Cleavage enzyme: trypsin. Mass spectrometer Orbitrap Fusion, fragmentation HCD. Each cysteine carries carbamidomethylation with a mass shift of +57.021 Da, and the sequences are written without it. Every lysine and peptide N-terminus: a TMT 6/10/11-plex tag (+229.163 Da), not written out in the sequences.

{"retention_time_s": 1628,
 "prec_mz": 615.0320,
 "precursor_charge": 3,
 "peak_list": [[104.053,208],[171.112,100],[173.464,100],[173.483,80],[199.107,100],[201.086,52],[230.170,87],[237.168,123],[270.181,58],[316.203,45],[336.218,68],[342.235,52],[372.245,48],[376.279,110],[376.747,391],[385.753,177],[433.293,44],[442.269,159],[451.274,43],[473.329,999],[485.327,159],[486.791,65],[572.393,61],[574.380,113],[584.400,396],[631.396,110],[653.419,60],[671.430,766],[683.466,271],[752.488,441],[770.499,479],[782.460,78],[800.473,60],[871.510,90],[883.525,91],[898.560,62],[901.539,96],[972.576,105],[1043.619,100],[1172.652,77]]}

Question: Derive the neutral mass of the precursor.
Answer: Using (m/z − 1.00728) × 3, the mass is 1842.074 Da.

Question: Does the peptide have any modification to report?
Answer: Negative.

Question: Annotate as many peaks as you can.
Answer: 104.053 is immonium M | 171.112 is int(PT-CO) | 199.107 is int(PT) | 201.086 is int(AE) | 230.170 is intact tag | 237.168 is y2++ | 336.218 is y4++ | 372.245 is b2 | 376.279 is y1 | 473.329 is y2 | 485.327 is b3 | 574.380 is y3 | 584.400 is b4 | 653.419 is y4-H2O | 671.430 is y4 | 683.466 is b5 | 752.488 is b6-H2O | 770.499 is b6 | 782.460 is y5-H2O | 800.473 is y5 | 871.510 is y6 | 883.525 is b7-H2O | 901.539 is b7 | 972.576 is b8 | 1043.619 is b9 | 1172.652 is b10

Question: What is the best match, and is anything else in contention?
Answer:
  AALVVSMAAEPTPK (99%)

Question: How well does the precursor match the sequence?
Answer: Expected m/z 615.0303; deviation +2.8 ppm.

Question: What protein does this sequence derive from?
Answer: Fungal lipase-type domain-containing protein (CHLRE_09g390615v5, A0A2K3DE56), residues 149 to 162.